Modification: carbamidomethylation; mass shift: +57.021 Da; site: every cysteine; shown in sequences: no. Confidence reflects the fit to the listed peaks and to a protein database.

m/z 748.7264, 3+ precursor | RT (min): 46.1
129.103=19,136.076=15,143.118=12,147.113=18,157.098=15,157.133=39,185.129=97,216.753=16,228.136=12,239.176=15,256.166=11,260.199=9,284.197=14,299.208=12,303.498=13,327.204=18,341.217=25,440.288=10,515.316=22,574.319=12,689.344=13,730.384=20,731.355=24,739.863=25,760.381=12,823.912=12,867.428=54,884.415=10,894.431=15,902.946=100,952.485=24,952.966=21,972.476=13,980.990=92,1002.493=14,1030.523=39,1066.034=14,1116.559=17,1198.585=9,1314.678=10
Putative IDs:
  IAVGVASNW(diox)VVNNKADADQIK	probable, 85%
Modifications: dioxidation on W9
Chemical formula: C97H158N28O33
Precursor mass error: +1.2 ppm
Intensity explained: 75%
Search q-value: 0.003
Source protein: ABC transporter substrate-binding protein (KB449_10490, A0ABT6TEX3)
Residues: 294-314
Measured neutral mass: 2243.157 Da
Residues whose order the peaks leave open: N8-V11, N12-K14, A17-Q19
Identified fragments: y1-H2O = 129.103, y1 = 147.113, internal-VG = 157.098, a2 = 157.133, b2 = 185.129, internal-AVG = 228.136, internal-VGV = 256.166, y2 = 260.199, b3 = 284.197, internal-AVGV = 327.204, b4 = 341.217, b5 = 440.288, y5 = 574.319, y6 = 689.344, y7 = 760.381, y14++ = 823.912, y15++ = 867.428, y16-NH3++ = 894.431, y16++ = 902.946, y17++ = 952.485, y18-NH3++ = 972.476, y18++ = 980.990, y19++ = 1030.523, y20++ = 1066.034, y10 = 1116.559

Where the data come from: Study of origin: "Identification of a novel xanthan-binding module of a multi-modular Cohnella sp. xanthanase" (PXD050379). Sample species: Cohnella sp. Culture supernatants in LDS buffer, short NuPAGE run, in-gel trypsin digestion; nanoLC C18 110 min gradient on Q Exactive HF-X, positive DDA HCD; MaxQuant LFQ. Sample conditions: strain: 56 VKM B-36720; genome: JAZDQE000000000; material: culture supernatant (secretome); extract: in-gel tryptic digest. Proteins were digested with trypsin. Peptide fragmentation: HCD.